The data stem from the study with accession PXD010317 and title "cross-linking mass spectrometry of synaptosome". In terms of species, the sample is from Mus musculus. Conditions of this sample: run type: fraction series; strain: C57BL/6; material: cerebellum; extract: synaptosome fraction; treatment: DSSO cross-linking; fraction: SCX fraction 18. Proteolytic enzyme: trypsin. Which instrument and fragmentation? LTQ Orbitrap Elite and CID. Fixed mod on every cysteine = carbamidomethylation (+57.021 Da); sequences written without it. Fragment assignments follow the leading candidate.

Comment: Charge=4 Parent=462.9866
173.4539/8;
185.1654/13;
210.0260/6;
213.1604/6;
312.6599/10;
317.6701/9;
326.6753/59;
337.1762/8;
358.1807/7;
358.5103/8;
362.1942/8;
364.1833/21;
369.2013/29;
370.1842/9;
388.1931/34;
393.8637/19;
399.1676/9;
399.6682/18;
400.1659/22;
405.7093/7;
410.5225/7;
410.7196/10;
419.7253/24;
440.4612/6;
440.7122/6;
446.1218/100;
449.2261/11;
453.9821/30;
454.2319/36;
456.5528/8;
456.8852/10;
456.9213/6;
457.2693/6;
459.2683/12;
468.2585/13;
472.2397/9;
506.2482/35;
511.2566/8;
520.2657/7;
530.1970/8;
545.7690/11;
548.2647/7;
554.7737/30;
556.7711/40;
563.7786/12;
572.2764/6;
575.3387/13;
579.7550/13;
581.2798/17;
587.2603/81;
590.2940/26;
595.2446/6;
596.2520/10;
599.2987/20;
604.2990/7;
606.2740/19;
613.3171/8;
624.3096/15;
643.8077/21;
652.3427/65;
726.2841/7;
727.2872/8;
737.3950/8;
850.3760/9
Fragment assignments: y4 at 468.2585, y6 at 652.3427, y6^2 at 326.6753, y7^2 at 362.1942, y8^2 at 405.7093, y9^2 at 449.2261, y10^2 at 506.2482, y11^2 at 556.7711, y12^2 at 613.3171, b6 at 624.3096, b6^2 at 312.6599, b7 at 737.3950, b7^2 at 369.2013, b8^2 at 419.7253, b10^2 at 520.2657, b11^2 at 563.7786, b12^2 at 599.2987, y6-H2O^2 at 317.6701, y9-NH3^2 at 440.7122, b8-H2O^2 at 410.7196, b10-H2O^2 at 511.2566, b11-H2O^2 at 554.7737, b12-H2O^2 at 590.2940
Match: PRPSADLTNSSAPSPSHK
Assignment confidence: very likely, 90%
Competing matches: none
PTMs: none
Chemical formula: C77H125N25O28
Theoretical neutral mass: 1847.9126 Da
Explained intensity: 41%
Bonds covered: 8 of 17